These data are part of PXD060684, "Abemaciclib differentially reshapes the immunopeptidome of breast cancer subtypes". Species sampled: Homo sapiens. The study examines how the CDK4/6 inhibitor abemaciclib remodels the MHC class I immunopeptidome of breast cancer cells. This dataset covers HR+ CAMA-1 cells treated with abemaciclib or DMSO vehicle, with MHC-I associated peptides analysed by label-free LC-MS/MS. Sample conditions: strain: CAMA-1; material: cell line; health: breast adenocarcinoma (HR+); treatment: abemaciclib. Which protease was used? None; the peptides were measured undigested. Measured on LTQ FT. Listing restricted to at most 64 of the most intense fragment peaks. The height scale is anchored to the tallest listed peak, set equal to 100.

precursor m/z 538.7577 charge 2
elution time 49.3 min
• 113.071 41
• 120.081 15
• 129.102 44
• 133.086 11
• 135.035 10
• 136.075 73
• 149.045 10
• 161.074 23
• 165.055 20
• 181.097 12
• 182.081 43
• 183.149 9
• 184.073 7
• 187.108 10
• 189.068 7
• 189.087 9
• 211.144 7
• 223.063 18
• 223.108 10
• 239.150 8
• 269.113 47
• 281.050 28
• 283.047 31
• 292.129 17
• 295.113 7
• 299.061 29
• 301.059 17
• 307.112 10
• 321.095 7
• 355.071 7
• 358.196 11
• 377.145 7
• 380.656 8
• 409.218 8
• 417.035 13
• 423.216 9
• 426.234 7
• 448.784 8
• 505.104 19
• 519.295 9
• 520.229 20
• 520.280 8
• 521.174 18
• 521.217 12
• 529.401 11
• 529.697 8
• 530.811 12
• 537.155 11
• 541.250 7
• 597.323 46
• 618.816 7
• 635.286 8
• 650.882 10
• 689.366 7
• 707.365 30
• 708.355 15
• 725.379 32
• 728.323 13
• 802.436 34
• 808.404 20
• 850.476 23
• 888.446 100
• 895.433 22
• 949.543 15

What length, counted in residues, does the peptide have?
It contains 9 residues.

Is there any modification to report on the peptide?
No reportable modification.

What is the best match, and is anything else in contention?
1) GMYQKVTSY: 0.99

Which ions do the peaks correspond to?
888.446 y7
136.075 immonium Y
269.113 y2
597.323 y5
182.081 y1
725.379 y6
161.074 a2
895.433 b8
808.404 b7
708.355 y6-NH3
519.295 internal YQKV
189.068 b2

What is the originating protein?
Thiamine transporter 1 (SLC19A2, O60779), residues 152 to 160.

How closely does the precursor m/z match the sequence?
Calc. m/z 538.7577, error 0.0 ppm.